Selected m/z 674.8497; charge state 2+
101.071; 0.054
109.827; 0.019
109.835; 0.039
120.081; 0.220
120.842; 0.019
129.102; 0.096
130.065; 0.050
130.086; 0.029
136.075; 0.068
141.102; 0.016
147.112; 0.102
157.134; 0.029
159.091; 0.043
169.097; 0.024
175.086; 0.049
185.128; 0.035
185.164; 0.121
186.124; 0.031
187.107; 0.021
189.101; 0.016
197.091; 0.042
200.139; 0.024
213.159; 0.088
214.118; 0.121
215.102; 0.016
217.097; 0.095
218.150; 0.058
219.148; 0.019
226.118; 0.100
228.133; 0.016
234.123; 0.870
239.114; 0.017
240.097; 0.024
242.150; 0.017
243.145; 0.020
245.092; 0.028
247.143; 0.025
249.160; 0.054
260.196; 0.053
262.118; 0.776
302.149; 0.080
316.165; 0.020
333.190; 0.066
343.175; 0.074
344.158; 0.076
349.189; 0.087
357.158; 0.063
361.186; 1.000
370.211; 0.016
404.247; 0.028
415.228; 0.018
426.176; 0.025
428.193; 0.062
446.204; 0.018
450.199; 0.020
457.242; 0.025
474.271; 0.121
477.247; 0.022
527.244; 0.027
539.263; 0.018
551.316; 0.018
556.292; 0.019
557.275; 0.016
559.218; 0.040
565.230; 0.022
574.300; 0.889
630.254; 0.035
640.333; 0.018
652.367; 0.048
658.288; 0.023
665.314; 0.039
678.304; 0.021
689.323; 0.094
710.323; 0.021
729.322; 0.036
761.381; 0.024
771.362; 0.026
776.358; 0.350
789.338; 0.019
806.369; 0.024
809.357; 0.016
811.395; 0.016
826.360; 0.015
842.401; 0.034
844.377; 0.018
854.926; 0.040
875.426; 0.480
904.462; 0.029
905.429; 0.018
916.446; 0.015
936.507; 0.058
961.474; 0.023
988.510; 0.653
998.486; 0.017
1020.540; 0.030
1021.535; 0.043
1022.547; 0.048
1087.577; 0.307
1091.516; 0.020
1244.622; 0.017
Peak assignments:
  147.112 y1
  218.150 y2
  349.189 y3
  477.247 y4
  574.300 y5
  689.323 y6
  776.358 y7
  875.426 y8
  988.510 y9
  1087.577 y10
  262.118 b2
  361.186 b3
  474.271 b4
  129.102 y1-18
  130.086 y1-17
  200.139 y2-18
  557.275 y5-17
  245.092 b2-17
  343.175 b3-18
  344.158 b3-17
  457.242 b4-17
  234.123 a2
  333.190 a3
  169.097 internal VS-18
  185.164 internal VI-28
  187.107 internal VS
  213.159 internal VI
  219.148 internal FV-28
  226.118 internal PQ
  247.143 internal FV
  357.158 internal PQM
  428.193 internal PQMA
  101.071 imm. Q
  120.081 imm. F
Putative peptide: NFVIVSDPQMAK
Estimated probability: 99%
Modifications: none
Backbone bonds with an ion: 10 of 11
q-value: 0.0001
Species: Marchantia polymorpha
Observed mass: 1347.685 Da

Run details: This one is from Marchantia polymorpha. The digestion used trypsin. Measured on Q Exactive Plus (HCD).